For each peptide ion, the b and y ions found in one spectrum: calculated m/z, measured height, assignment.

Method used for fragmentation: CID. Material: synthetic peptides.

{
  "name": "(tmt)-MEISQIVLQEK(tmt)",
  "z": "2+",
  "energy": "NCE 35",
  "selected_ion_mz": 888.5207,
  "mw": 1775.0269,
  "MZ": [361.211, 376.276, 490.253, 505.318, 587.356, 603.337, 633.377, 643.898, 690.369, 708.419, 746.461, 818.428, 845.529, 931.512, 958.613, 1030.580, 1086.672, 1143.665, 1173.704, 1271.723, 1286.788, 1400.766, 1415.831],
  "h": [17.65, 27.44, 72.56, 39.21, 13.72, 43.14, 60.79, 3.92, 33.33, 5.88, 88.23, 84.33, 92.14, 78.42, 45.09, 100.00, 31.37, 41.19, 80.37, 25.49, 35.30, 27.44, 31.37],
  "label": ["b(1)", "y(1)", "b(2)", "y(2)", "y(8)^2", "b(3)", "y(3)", "y(9)^2", "b(4)", "y(10)^2", "y(4)", "b(5)", "y(5)", "b(6)", "y(6)", "b(7)", "y(7)", "b(8)", "y(8)", "b(9)", "y(9)", "b(10)", "y(10)"]
}

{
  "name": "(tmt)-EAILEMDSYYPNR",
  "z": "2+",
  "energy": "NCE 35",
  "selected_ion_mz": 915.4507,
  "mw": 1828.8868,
  "MZ": [359.213, 386.215, 430.250, 543.334, 549.278, 656.418, 712.341, 736.348, 785.461, 799.373, 1031.528, 1045.441, 1118.560, 1174.483, 1281.623, 1287.567, 1400.651, 1444.687, 1471.689, 1655.782],
  "h": [17.00, 8.00, 22.00, 27.00, 6.00, 18.01, 4.00, 1.00, 29.00, 100.00, 68.02, 18.01, 5.00, 18.01, 7.00, 27.00, 12.00, 18.99, 17.00, 4.00],
  "label": ["b(1)", "y(3)", "b(2)", "b(3)", "y(4)", "b(4)", "y(5)", "y(12)^2", "b(5)", "y(6)", "b(7)", "y(8)", "b(8)", "y(9)", "b(9)", "y(10)", "y(11)", "b(10)", "y(12)", "b(12)"]
}

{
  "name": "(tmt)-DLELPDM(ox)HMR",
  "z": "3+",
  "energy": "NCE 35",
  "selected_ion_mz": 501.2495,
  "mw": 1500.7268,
  "MZ": [175.119, 295.631, 306.159, 345.197, 353.144, 401.670, 443.218, 458.281, 579.276, 587.324, 590.254, 598.795, 664.315, 700.408, 705.281, 802.333, 912.488, 915.418, 1059.523],
  "h": [7.00, 10.00, 8.00, 7.00, 2.00, 100.00, 8.00, 68.02, 6.00, 75.98, 7.00, 6.00, 9.00, 68.02, 9.00, 34.01, 8.00, 1.00, 1.00],
  "label": ["y(1)", "y(4)^2", "y(2)", "b(1)", "y(5)^2", "y(6)^2", "y(3)", "b(2)", "y(9)^2", "b(3)", "y(4)", "b(8)^2", "b(9)^2", "b(4)", "y(5)", "y(6)", "b(6)", "y(7)", "b(7)"]
}

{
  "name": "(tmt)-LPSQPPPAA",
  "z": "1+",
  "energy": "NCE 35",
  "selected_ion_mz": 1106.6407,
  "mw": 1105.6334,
  "MZ": [343.254, 355.198, 440.307, 452.250, 527.339, 655.398, 752.450, 764.394, 849.503, 946.556, 1017.593],
  "h": [9.00, 6.00, 1.00, 41.99, 5.00, 100.00, 9.00, 25.00, 3.00, 1.00, 17.00],
  "label": ["b(1)", "y(4)", "b(2)", "y(5)", "b(3)", "b(4)", "b(5)", "y(8)", "b(6)", "b(7)", "b(8)"]
}

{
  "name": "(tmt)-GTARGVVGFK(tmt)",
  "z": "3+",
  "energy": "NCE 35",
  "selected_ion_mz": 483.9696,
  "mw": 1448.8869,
  "MZ": [262.176, 287.192, 308.192, 336.703, 340.221, 376.276, 386.237, 388.239, 435.772, 459.276, 464.282, 523.344, 531.835, 537.817, 580.366, 582.359, 615.378, 679.434, 771.467, 778.502, 835.524, 870.536, 927.557, 1074.626],
  "h": [3.00, 5.00, 36.01, 7.00, 2.00, 35.01, 10.00, 5.00, 10.00, 15.00, 9.00, 34.01, 5.00, 9.00, 100.00, 9.00, 2.00, 34.01, 2.00, 5.00, 18.99, 2.00, 1.00, 1.00],
  "label": ["y(2)^2", "b(1)", "b(4)^2", "b(5)^2", "y(4)^2", "y(1)", "b(6)^2", "b(2)", "b(7)^2", "b(3)", "b(8)^2", "y(2)", "y(8)^2", "b(9)^2", "y(3)", "y(9)^2", "b(4)", "y(4)", "b(6)", "y(5)", "y(6)", "b(7)", "b(8)", "b(9)"]
}

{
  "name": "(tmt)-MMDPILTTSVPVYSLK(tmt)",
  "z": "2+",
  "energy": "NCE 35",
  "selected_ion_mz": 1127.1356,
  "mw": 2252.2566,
  "MZ": [361.211, 376.276, 489.360, 492.251, 576.392, 607.278, 704.331, 739.455, 817.415, 930.499, 935.576, 1031.547, 1034.645, 1132.594, 1219.626, 1222.724, 1318.695, 1323.772, 1436.856, 1514.816, 1549.940, 1646.993, 1677.879, 1762.020, 1877.995, 1893.060],
  "h": [5.00, 8.00, 3.00, 8.00, 9.00, 100.00, 3.00, 11.00, 13.00, 18.99, 79.00, 8.00, 8.00, 2.00, 6.00, 12.00, 10.00, 18.01, 10.00, 3.00, 1.00, 62.01, 2.00, 3.00, 2.00, 1.00],
  "label": ["b(1)", "y(1)", "y(2)", "b(2)", "y(3)", "b(3)", "b(4)", "y(4)", "b(5)", "b(6)", "y(6)", "b(7)", "y(7)", "b(8)", "b(9)", "y(9)", "b(10)", "y(10)", "y(11)", "b(12)", "y(12)", "y(13)", "b(13)", "y(14)", "b(15)", "y(15)"]
}

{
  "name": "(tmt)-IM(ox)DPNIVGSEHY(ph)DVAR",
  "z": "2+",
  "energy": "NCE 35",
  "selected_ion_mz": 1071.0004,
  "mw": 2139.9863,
  "MZ": [343.254, 345.224, 490.290, 557.222, 605.317, 606.756, 663.298, 702.369, 703.281, 719.864, 768.846, 816.412, 826.359, 840.340, 841.378, 898.892, 899.877, 929.496, 948.426, 983.945, 1028.565, 1056.415, 1085.586, 1113.436, 1212.505, 1301.661, 1325.589, 1438.720, 1439.631, 1536.684, 1651.711, 1681.749, 1796.776, 1798.747, 1966.882],
  "h": [4.00, 4.00, 3.00, 1.00, 62.01, 11.00, 1.00, 2.00, 2.00, 2.00, 3.00, 6.00, 1.00, 12.00, 6.00, 7.00, 1.00, 7.00, 2.00, 6.00, 15.00, 1.00, 4.00, 15.00, 7.00, 7.00, 5.00, 20.00, 12.00, 100.00, 3.00, 1.00, 6.00, 2.00, 2.00],
  "label": ["b(1)", "y(3)", "b(2)", "y(9)^2", "b(3)", "y(10)^2", "y(11)^2", "b(4)", "y(5)", "b(11)^2", "y(13)^2", "b(5)", "y(14)^2", "y(6)", "b(12)^2", "b(13)^2", "y(15)^2", "b(6)", "b(14)^2", "b(15)^2", "b(7)", "y(8)", "b(8)", "y(9)", "y(10)", "b(10)", "y(11)", "b(11)", "y(12)", "y(13)", "y(14)", "b(12)", "b(13)", "y(15)", "b(15)"]
}

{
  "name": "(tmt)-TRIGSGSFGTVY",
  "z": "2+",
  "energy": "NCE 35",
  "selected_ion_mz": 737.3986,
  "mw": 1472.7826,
  "MZ": [281.150, 331.218, 444.759, 487.319, 518.293, 546.804, 572.293, 597.327, 600.403, 646.862, 657.424, 801.478, 888.510, 1035.578, 1092.600, 1143.579, 1193.648, 1292.716],
  "h": [3.00, 1.00, 3.00, 3.00, 4.00, 10.00, 1.00, 100.00, 1.00, 98.00, 2.00, 2.00, 4.00, 5.00, 7.00, 2.00, 13.00, 3.00],
  "label": ["y(2)", "b(1)", "b(7)^2", "b(2)", "b(8)^2", "b(9)^2", "y(11)^2", "b(10)^2", "b(3)", "b(11)^2", "b(4)", "b(6)", "b(7)", "b(8)", "b(9)", "y(11)", "b(10)", "b(11)"]
}

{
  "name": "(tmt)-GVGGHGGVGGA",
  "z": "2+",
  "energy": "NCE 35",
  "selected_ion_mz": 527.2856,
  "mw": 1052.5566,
  "MZ": [204.098, 303.166, 319.185, 334.659, 347.695, 360.188, 376.206, 386.260, 417.209, 425.740, 443.282, 454.251, 482.762, 500.303, 554.268, 611.290, 637.362, 668.311, 694.383, 751.405, 850.473],
  "h": [4.00, 3.00, 6.00, 1.00, 17.00, 3.00, 89.01, 4.00, 17.00, 100.00, 3.00, 54.00, 62.01, 11.00, 3.00, 3.00, 33.01, 3.00, 11.00, 6.00, 2.00],
  "label": ["y(3)", "y(4)", "b(5)^2", "y(9)^2", "b(6)^2", "y(5)", "b(7)^2", "b(2)", "y(6)", "b(8)^2", "b(3)", "b(9)^2", "b(10)^2", "b(4)", "y(7)", "y(8)", "b(5)", "y(9)", "b(6)", "b(7)", "b(8)"]
}